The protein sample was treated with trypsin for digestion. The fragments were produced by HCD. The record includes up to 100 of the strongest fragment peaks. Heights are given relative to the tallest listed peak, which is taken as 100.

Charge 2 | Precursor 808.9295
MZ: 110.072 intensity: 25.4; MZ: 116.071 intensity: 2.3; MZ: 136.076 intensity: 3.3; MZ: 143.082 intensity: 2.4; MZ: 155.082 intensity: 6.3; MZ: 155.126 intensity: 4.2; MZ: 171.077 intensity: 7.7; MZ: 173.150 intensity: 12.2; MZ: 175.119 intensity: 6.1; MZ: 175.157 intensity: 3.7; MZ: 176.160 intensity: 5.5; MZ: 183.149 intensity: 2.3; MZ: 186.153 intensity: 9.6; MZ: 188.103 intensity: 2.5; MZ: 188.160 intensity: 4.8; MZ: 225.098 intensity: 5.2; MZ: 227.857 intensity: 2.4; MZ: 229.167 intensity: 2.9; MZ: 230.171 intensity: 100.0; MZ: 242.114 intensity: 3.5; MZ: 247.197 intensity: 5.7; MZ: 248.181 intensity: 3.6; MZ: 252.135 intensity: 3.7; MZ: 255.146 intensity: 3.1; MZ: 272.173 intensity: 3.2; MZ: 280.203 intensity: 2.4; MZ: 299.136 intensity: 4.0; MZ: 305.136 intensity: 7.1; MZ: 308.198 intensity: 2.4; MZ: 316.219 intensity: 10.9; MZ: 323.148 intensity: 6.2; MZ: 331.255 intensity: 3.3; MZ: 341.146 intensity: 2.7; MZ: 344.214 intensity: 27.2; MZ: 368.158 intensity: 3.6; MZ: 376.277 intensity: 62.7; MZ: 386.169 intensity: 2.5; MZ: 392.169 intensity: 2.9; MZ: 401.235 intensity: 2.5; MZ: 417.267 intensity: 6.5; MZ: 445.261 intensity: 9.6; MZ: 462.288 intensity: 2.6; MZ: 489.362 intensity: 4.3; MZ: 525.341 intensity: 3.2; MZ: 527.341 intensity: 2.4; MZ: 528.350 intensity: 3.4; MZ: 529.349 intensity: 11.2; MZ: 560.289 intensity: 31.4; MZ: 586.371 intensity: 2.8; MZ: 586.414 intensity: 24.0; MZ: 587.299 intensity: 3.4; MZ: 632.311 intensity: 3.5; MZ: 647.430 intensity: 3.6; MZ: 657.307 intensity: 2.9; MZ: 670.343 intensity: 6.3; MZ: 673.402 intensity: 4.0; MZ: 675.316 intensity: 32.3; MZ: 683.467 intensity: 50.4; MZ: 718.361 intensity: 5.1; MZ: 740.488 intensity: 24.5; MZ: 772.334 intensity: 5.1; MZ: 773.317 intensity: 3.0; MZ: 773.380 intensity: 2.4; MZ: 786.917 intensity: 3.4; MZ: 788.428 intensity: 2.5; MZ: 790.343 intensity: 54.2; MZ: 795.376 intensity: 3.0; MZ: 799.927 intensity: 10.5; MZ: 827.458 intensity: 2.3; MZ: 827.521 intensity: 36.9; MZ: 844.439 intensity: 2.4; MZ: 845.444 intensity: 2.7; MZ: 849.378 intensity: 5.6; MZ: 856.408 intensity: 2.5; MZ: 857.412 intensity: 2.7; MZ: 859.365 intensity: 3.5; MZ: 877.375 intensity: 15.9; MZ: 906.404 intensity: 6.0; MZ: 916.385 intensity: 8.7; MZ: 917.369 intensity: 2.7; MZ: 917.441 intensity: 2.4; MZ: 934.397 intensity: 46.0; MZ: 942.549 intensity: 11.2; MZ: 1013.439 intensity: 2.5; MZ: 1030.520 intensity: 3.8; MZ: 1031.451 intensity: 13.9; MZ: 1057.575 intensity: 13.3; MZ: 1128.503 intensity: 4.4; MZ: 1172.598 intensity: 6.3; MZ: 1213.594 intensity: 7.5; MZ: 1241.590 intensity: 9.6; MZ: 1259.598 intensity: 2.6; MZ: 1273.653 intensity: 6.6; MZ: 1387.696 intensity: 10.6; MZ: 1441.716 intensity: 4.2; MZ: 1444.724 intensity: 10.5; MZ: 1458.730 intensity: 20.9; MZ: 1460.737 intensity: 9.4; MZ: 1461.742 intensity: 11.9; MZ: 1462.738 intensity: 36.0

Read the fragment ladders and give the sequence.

In neutral form, the 2+ precursor at m/z 808.9295 has a mass of 1615.844 Da.

With water plus a proton (19.018) as the starting point, the y ladder from the C-terminus reads:
y1 376.277: +357.259 = K(+229.16)
y2 489.362: +113.085 = L/I
y3 586.414: +97.052 = P
y4 683.467: +97.053 = P
y5 740.488: +57.021 = G
y6 827.521: +87.033 = S
y7 942.549: +115.028 = D
y8 1057.575: +115.026 = D
y9 1172.598: +115.023 = D
y10 1273.653: +101.055 = T
MH+ - last y ion: 343.20 = N with the terminal +229.16

b ions in order from the N-terminus, measured from a proton (1.007):
b1 344.214: +343.207 = N with the terminal +229.16
b2 445.261: +101.047 = T
b3 560.289: +115.028 = D
b4 675.316: +115.027 = D
b5 790.343: +115.027 = D
b6 877.375: +87.032 = S
b7 934.397: +57.022 = G
b8 1031.451: +97.054 = P
b9 1128.503: +97.052 = P
b10 1241.590: +113.087 = L/I
Gap from the last b ion to MH+ - H2O: 357.25 = K(+229.16)

With a calculated mass of 1615.846 Da, (tmt)-NTDDDSGPPIK(tmt) is the matched peptide. Caveat: nothing in these steps tells L from I.

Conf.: 99%
Peak assignments: y1 +K(tmt) at 376.277; y2 +I at 489.362; y3 +P at 586.414; y4 +P at 683.467; y5 +G at 740.488; y6 +S at 827.521; y7 +D at 942.549; y8 +D at 1057.575; y9 +D at 1172.598; y10 +T at 1273.653; b1 +(tmt)-N at 344.214; b2 +T at 445.261; b3 +D at 560.289; b4 +D at 675.316; b5 +D at 790.343; b6 +S at 877.375; b7 +G at 934.397; b8 +P at 1031.451; b9 +P at 1128.503; b10 +I at 1241.590; b4-H2O at 657.307; b5-H2O at 772.334; b5-NH3 at 773.317; b6-H2O at 859.365; b7-H2O at 916.385; b7-NH3 at 917.369; b8-H2O at 1013.439; a1 at 316.219; a2 at 417.267; a6 at 849.378; a7 at 906.404; a10 at 1213.594; parent-H2O++ at 799.927; int(GP) at 155.082; int(SGP) at 242.114; int(GPP) at 252.135; int(PPI) at 308.198; tag ion at 230.171